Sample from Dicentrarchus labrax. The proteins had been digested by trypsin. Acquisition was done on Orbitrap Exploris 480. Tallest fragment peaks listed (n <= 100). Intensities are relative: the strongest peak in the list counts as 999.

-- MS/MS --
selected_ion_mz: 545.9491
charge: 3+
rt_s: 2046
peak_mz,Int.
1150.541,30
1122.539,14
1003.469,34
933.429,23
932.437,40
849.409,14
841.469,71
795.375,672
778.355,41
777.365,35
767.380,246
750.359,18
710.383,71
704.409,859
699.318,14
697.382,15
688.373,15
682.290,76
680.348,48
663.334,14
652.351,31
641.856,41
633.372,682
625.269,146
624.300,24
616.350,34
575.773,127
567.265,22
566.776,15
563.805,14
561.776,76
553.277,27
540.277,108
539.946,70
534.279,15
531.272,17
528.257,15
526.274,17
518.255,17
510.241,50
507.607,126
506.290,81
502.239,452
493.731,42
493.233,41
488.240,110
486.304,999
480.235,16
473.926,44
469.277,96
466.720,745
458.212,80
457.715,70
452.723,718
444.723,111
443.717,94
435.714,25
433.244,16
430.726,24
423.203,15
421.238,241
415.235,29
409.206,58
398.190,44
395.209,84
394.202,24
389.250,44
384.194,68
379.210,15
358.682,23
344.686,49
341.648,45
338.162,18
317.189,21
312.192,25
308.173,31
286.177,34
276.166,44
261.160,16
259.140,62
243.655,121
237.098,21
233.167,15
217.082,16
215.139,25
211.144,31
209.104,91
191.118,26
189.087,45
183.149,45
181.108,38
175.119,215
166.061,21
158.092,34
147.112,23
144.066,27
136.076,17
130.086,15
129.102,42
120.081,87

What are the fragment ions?
175.119 y1 +R, 276.166 y2 +T, 389.250 y3 +I, 486.304 y4 +P, 243.655 y4^2, 633.372 y5 +F, 317.189 y5^2, 704.409 y6 +A, 841.469 y7 +H, 421.238 y7^2, 506.290 y9^2 +GL, 563.805 y10^2 +D, 641.856 y11^2 +R, 710.383 y12^2 +H, 473.926 y12^3, 507.607 y13^3 +T, 217.082 b2 +DT, 510.241 b4 +HR, 625.269 b5 +D, 682.290 b6 +G, 341.648 b6^2, 795.375 b7 +L, 398.190 b7^2, 932.437 b8 +H, 466.720 b8^2, 1003.469 b9 +A, 502.239 b9^2, 1150.541 b10 +F, 575.773 b10^2, 624.300 b11^2 +P, 158.092 y1-NH3, 259.140 y2-NH3, 469.277 y4-NH3, 616.350 y5-NH3, 777.365 b7-H2O, 778.355 b7-NH3, 457.715 b8-H2O^2, 458.212 b8-NH3^2, 493.233 b9-H2O^2, 493.731 b9-NH3^2, 567.265 b10-NH3^2, 189.087 a2, 767.380 a7, 1122.539 a10, 539.946 precursor-H2O^3, 540.277 precursor-NH3^3, 181.108 internal HA-CO, 183.149 internal PI-CO, 209.104 internal HA, 211.144 internal PI, 215.139 internal IT, 308.173 internal GLH, 312.192 internal PIT, 379.210 internal GLHA, 120.081 immonium F

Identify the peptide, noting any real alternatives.
DTHRDGLHAFPITR 99%